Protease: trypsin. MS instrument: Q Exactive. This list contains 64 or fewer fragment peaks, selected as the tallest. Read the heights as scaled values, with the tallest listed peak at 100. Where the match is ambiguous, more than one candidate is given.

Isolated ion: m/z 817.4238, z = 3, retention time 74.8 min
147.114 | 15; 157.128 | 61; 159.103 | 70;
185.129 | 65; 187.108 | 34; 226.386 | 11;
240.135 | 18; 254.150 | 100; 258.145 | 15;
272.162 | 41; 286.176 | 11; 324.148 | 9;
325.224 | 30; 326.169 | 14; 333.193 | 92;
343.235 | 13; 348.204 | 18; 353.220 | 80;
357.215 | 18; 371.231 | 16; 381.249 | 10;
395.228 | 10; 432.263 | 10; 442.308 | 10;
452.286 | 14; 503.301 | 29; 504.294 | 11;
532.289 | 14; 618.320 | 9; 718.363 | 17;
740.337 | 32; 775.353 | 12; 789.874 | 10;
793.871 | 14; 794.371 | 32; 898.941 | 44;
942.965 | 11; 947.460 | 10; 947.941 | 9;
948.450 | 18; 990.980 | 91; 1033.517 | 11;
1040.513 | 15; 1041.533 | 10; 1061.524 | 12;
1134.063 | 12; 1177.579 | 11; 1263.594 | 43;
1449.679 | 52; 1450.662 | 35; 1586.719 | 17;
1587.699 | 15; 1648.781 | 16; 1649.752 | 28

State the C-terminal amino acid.
Lysine, symbol K.

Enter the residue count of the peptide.
A total of 22 residues.

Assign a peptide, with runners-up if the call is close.
LASVVPSPIHWSDLGSWDAVWK
Certainty: 0.99

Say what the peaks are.
254.150 -> b3-H2O; 333.193 -> y2; 990.980 -> y17^2; 353.220 -> b4-H2O; 185.129 -> b2; 1449.679 -> y12; 898.941 -> y15^2; 1263.594 -> y11; 272.162 -> b3; 187.108 -> SV internal; 503.301 -> y4; 240.135 -> ASV-H2O internal; 948.450 -> y8; 357.215 -> ASVV internal; 348.204 -> PIH internal; 1586.719 -> y13; 718.363 -> PSPIHW internal; 371.231 -> b4; 147.114 -> y1; 1040.513 -> y18^2; 258.145 -> ASV internal; 452.286 -> b5-H2O; 793.871 -> y13^2; 532.289 -> PSPIH internal; 343.235 -> a4; 1061.524 -> y9; 286.176 -> SVV internal; 395.228 -> PSPI internal; 432.263 -> y3; 618.320 -> y5; 324.148 -> HW internal

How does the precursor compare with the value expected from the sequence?
The m/z should be 817.4216 in theory, so the error is +2.7 ppm.

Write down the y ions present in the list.
y1, y2, y3, y4, y5, y8, y9, y11, y12, y13, y15, y17 and y18.

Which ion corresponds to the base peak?
For m/z 254.150, the assignment is b3-H2O: the first 3 residues (LAS), charge 1+ after loss of water.